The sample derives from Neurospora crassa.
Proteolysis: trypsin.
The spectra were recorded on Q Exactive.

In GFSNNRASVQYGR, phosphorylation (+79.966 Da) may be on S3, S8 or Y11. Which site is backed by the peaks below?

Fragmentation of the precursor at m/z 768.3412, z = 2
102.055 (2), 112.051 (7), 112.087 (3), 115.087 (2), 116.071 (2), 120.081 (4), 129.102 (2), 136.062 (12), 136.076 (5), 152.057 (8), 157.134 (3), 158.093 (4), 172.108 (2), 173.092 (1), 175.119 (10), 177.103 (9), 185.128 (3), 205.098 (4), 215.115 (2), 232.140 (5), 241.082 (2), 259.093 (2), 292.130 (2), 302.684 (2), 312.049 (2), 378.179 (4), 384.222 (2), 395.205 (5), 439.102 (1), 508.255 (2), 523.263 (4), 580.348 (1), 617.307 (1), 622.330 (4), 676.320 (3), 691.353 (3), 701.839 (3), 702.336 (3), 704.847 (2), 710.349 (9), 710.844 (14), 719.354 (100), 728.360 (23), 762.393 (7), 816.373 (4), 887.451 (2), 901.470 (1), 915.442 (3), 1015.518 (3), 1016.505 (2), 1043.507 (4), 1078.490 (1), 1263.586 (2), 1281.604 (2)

Looking at y3 at 395.205, y4 at 523.263 and y5 at 622.330, the match is with S8, not with Y11. S8, not S3, is consistent with b3 at 292.130 and b6 at 676.320. GFSNNRAS[+79.9663]VQYGR, modified at S8.

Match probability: 99%
Peaks accounted for:
175.119	y1 +R
232.140	y2 +G
395.205	y3 +Y
523.263	y4 +Q
622.330	y5 +V
205.098	b2 +GF
292.130	b3 +S
676.320	b6 +NNR
158.093	y1-NH3
215.115	y2-NH3
378.179	y3-NH3
691.353	y6-H3PO4
762.393	y7-H3PO4
617.307	y11-H3PO4²⁺
816.373	b8-H3PO4
915.442	b9-H3PO4
1043.507	b10-H3PO4
1263.586	b12-H3PO4
177.103	a2
719.354	precursor-H3PO4²⁺
112.087	imm. R-NH3
120.081	imm. F
136.076	imm. Y